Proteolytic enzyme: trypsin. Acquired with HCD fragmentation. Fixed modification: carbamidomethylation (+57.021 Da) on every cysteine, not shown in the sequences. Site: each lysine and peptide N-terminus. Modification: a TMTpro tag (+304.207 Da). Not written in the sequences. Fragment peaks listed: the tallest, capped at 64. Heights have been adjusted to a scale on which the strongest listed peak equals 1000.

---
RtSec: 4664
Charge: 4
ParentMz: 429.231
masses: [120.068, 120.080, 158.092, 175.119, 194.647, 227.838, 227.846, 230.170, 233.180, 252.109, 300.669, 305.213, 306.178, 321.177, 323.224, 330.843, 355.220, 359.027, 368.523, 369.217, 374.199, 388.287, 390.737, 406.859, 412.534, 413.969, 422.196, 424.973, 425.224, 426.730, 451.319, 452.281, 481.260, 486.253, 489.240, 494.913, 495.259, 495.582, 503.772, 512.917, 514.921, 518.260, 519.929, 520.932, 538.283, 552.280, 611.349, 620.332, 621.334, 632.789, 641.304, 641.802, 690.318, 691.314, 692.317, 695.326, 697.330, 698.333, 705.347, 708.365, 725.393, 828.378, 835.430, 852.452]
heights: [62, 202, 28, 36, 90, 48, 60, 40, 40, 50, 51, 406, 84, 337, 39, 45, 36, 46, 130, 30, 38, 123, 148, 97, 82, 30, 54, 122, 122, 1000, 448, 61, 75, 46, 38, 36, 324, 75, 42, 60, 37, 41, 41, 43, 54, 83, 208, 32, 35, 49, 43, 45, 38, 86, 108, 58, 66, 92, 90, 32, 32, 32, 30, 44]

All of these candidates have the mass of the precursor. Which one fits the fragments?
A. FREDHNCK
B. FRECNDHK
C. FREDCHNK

A, sequence FREDHNCK. Matched b and y fragment ions: 12 for A, 4 for B and 6 for C.

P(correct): 0.99
Fragment annotation: 120.080 (imm F) | 252.109 (internal HN) | 305.213 (whole tag) | 306.178 (y2²⁺) | 368.523 (b6³⁺) | 369.217 (b3²⁺) | 424.973 (precursor-NH3⁴⁺) | 425.224 (precursor-NH3⁴⁺ M+1) | 426.730 (b4²⁺) | 451.319 (y1) | 452.281 (b1) | 486.253 (b5-H2O²⁺) | 489.240 (y5²⁺) | 495.259 (b5²⁺) | 552.280 (b6²⁺) | 611.349 (y2) | 708.365 (y3-NH3) | 725.393 (y3) | 835.430 (b4-NH3) | 852.452 (b4)